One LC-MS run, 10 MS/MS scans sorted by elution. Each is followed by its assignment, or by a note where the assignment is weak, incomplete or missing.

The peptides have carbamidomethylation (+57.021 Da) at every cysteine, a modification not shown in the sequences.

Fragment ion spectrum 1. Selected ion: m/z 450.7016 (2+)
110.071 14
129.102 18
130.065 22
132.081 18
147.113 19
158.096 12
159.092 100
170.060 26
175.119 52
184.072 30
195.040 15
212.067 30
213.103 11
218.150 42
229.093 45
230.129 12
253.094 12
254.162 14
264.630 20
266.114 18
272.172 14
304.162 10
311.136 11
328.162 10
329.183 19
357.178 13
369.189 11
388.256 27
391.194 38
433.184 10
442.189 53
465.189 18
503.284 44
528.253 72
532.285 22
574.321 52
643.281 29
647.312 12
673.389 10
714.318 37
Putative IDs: {"WADHSER": "near certain, 99%"}
Assigned peaks: H immonium 110.071, W immonium 159.092, y1 175.119, a2 230.129, int(DH) 253.094, y4^2+ 264.630, y2 304.162, y3 391.194, precursor-17^2+ 442.189, y4 528.253, y5 643.281, y6 714.318

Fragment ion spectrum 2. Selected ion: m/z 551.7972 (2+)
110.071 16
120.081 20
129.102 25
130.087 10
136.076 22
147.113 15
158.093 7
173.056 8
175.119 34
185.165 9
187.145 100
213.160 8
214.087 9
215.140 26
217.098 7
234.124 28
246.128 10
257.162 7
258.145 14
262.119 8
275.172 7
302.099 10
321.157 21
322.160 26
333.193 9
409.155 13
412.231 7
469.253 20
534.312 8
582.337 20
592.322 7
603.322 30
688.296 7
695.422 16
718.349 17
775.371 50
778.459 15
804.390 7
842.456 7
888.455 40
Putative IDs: {"TIIGN[Deamidated]NNSIR": "very likely, 95%"}
Assigned peaks: y1-17 158.093, int(GN[Deamidated]) 173.056, y1 175.119, a2 187.145, b2 215.140, y5 603.322, y6 718.349, y7 775.371, y8 888.455

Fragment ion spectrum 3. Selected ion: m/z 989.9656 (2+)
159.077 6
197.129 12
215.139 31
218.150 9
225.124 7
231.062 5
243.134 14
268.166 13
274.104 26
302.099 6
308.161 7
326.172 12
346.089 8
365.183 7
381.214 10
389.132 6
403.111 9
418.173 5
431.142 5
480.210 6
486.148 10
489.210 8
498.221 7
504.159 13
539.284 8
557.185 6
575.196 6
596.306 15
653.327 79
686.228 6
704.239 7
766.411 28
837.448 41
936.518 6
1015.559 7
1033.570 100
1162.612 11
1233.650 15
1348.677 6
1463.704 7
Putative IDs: {"ELTGDN[Deamidated]DAEPVAIGGGTYAK": "near certain, 98%"}
Assigned peaks: int(TG) 159.077, int(PV) 197.129, a2 215.139, y2 218.150, b2-18 225.124, int(DN[Deamidated]) 231.062, b2 243.134, int(PVA) 268.166, int(TGD) 274.104, int(N[Deamidated]DA) 302.099, b3-18 326.172, int(DN[Deamidated]D) 346.089, y3 381.214, int(TGDN[Deamidated]) 389.132, int(GDN[Deamidated]D) 403.111, int(N[Deamidated]DAE) 431.142, b5-18 498.221, y5 539.284, y6 596.306, y7 653.327, y8 766.411, y9 837.448, y10 936.518, y11-18 1015.559, y11 1033.570, y12 1162.612, y13 1233.650, y14 1348.677, y15 1463.704

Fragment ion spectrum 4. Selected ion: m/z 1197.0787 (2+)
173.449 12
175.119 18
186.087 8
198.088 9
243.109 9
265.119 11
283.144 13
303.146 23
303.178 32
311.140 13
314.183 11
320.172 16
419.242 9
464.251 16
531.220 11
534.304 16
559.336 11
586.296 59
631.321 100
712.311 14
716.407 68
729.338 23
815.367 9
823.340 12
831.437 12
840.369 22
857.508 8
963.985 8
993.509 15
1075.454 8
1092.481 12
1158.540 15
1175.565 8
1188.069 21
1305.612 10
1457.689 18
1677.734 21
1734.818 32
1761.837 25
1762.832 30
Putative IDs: {"YRVPN[Deamidated]GSEFCHTLNGSGLAVGR with an M+1 precursor": "toss-up, 40%", "YRVPNGSEFCHTLN[Deamidated]GSGLAVGR with an M+1 precursor": "long shot, 20%"}
Assigned peaks (first sequence): y1 175.119, b2-17 303.146, y3-17 314.183, b2 320.172, b3 419.242, b5 631.321, y8 716.407, precursor-17^2+ 1188.069, y17 1761.837, y17 isotope 1762.832

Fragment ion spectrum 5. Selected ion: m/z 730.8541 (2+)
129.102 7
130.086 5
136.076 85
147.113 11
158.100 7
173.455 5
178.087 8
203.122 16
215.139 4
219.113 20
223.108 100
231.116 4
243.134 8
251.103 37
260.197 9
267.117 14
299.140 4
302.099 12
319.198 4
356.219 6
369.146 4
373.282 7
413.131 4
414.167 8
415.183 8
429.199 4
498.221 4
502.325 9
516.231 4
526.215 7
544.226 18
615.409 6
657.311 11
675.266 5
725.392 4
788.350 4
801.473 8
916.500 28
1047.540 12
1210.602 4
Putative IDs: {"SYYMN[Deamidated]GEIEIIK": "near certain, 99%"}
Assigned peaks: y1-18 129.102, y1-17 130.086, Y immonium 136.076, y1 147.113, int(EI-28) 215.139, a2 223.108, int(EI) 243.134, b2 251.103, y2 260.197, int(N[Deamidated]GE) 302.099, int(IEI) 356.219, y3 373.282, b3 414.167, int(N[Deamidated]GEI) 415.183, int(GEIE) 429.199, y4 502.325, y5 615.409, y7 801.473, y8 916.500, y9 1047.540, y10 1210.602

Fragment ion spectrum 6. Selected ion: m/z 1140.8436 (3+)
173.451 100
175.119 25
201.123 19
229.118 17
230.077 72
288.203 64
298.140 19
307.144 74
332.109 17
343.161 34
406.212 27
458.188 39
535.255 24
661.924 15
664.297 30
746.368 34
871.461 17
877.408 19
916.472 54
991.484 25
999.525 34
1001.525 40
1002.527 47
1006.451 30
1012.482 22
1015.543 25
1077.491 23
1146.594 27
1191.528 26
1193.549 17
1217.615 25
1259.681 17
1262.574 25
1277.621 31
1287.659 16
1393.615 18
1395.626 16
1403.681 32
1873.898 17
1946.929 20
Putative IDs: {"DNLDVNYPDRPISNYSYMANAENVEEVCK with an M+1 precursor": "likely, 70%", "DNLDVN[Deamidated]YPDRPISNYSYMANAENVEEVCK": "long shot, 10%", "DNLDVNYPDRPISN[Deamidated]YSYMANAENVEEVCK": "long shot, 10%"}
The 1 Da shift has two readings: isotope or deamidation.
Assigned peaks (first sequence): b2 230.077, y2 307.144, b3 343.161, y3 406.212, b4 458.188, y4 535.255, y5 664.297, y7 877.408, y8 1006.451, y9 1077.491, y10 1191.528, y11 1262.574, y12 1393.615

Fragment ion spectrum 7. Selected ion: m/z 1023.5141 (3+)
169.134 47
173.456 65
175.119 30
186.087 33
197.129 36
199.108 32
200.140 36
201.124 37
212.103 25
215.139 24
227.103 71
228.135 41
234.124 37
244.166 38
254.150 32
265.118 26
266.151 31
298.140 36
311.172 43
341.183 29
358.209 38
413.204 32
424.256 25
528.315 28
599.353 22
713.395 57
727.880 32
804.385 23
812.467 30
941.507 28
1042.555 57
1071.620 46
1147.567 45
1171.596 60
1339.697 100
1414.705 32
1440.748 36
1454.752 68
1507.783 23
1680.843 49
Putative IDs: {"ANLN[Deamidated]GYGIASTQPVPEPSVETEVNAGINPK with an M+1 precursor": "very likely, 85%"}
Assigned peaks: int(PV-28) 169.134, b2 186.087, int(PV) 197.129, int(PE-28) 199.108, int(NL-28) 200.140, int(NP) 212.103, int(PE) 227.103, int(NL) 228.135, y2 244.166, y3-17 341.183, y3 358.209, int(EPSV) 413.204, y5 528.315, y6 599.353, y7 713.395, y14^2+ 727.880, b8 804.385, y8 812.467, y9 941.507, y10 1042.555, y11 1171.596, y13-18 1339.697, y14 1454.752, y16 1680.843

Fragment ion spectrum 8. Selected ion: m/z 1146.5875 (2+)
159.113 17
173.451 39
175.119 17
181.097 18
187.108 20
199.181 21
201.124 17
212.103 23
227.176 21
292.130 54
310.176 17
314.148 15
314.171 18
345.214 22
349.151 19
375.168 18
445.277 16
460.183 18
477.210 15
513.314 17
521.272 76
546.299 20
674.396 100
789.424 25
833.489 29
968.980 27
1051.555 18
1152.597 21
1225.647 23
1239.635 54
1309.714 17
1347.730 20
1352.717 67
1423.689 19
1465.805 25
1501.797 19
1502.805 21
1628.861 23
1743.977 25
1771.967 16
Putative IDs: {"SVYQGQYILSTYVDGSLNRK with an M+1 precursor": "very likely, 90%"}
Assigned peaks: a2 159.113, b2 187.108, int(QGQ) 314.148, int(YQG) 349.151, int(YQGQ) 477.210, y4-17 513.314, y6 674.396, y7 789.424, y9 1051.555, y10 1152.597, y11 1239.635, y12 1352.717, y13 1465.805, y14 1628.861

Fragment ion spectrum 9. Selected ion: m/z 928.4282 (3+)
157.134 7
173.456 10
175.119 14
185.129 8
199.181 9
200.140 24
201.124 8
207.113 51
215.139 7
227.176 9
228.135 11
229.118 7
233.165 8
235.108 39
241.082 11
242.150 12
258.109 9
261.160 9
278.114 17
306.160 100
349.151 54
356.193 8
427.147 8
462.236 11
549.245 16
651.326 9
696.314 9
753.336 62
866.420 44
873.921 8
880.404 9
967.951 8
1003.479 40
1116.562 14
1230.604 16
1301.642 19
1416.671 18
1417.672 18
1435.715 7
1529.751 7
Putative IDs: {"AYNLQEEGMDTLDANLHLGFGADMR with an M+2 precursor": "near certain, 98%"}
Assigned peaks: y1 175.119, int(NL-28) 200.140, int(LD-28) 201.124, a2 207.113, int(TL) 215.139, int(NL) 228.135, int(LD) 229.118, b2 235.108, int(LQ) 242.150, int(QE) 258.109, int(YN) 278.114, y2 306.160, b3 349.151, int(NLQ) 356.193, b4 462.236, y5 549.245, y12^2+ 651.326, y6 696.314, y7 753.336, y8 866.420, y9 1003.479, y10 1116.562, y11 1230.604, y12 1301.642, y13 1416.671, y13 isotope 1417.672, y14 1529.751

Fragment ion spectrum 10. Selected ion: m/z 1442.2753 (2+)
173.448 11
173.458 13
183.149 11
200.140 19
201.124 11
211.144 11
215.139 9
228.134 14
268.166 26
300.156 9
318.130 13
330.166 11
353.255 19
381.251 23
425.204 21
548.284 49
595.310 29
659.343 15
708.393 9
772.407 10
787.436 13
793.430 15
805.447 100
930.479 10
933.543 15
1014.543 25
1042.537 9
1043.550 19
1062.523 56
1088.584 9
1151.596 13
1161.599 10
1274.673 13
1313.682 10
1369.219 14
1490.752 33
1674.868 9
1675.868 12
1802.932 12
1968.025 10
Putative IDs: {"LRYDGVSGVDVLTDLAQFKPLGIYDK with an M+1 precursor": "very likely, 90%"}
Assigned peaks: int(PL-28) 183.149, int(PL) 211.144, int(LT) 215.139, int(PLG) 268.166, int(DLA) 300.156, int(LTD) 330.166, int(PLGI) 381.251, y3 425.204, b4 548.284, y5 595.310, int(PLGIYD) 659.343, y6 708.393, y7-18 787.436, y7 805.447, y8 933.543, b10 1062.523, b11 1161.599, b12 1274.673, b14 1490.752, b16 1674.868, b16 isotope 1675.868, b17 1802.932

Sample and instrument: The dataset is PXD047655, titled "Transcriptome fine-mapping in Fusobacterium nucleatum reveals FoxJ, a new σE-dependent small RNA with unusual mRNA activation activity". The analysed material came from Fusobacterium nucleatum subsp. nucleatum ATCC 23726. Sample conditions: strain: ATCC 23726; material: cells; genome: NZ_CP028109.1. Proteolysis: trypsin. These are HCD spectra acquired on Orbitrap Fusion.